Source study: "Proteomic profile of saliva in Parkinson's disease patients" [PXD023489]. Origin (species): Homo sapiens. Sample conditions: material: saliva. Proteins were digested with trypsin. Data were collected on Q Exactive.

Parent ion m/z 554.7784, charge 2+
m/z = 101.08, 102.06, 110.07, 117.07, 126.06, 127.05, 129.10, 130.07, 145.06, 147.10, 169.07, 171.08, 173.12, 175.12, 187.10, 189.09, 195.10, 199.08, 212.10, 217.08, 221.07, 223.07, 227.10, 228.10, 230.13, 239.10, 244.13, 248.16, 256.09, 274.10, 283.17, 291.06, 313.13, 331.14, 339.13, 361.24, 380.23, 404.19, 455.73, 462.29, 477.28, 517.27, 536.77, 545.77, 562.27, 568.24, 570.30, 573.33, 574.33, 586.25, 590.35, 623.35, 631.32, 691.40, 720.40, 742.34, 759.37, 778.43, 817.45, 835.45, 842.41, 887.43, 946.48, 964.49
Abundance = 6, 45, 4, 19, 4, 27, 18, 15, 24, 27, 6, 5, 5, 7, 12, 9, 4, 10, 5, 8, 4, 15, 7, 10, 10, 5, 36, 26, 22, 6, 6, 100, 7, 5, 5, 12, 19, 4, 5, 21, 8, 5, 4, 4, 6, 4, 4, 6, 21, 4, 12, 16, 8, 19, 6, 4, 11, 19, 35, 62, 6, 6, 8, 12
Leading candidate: GSEGSTQTLTK
Confidence: 0.99
Modifications: none
Elemental formula: C44H77N13O20
Calculated mass: 1107.5408 Da
Precursor error: +1.3 ppm
Share of listed intensity explained: 36%
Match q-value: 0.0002
Protein: Protein S100-P (S100P, P25815)
Residues: 20-30
Species: Homo sapiens
Peptide ends: one end was not made by the enzyme
Stretches of unproven order: G1-S2, T10-K11
Fragment annotation: {"imm E": 102.06, "a2": 117.07, "b2": 145.06, "y2": 248.16, "b3-H2O": 256.09, "b3": 274.10, "y3": 361.24, "y4": 462.29, "parent-H2O^2": 545.77, "y5-NH3": 573.33, "y5": 590.35, "y6": 691.40, "y7": 778.43, "y8": 835.45, "y9-H2O": 946.48, "y9": 964.49}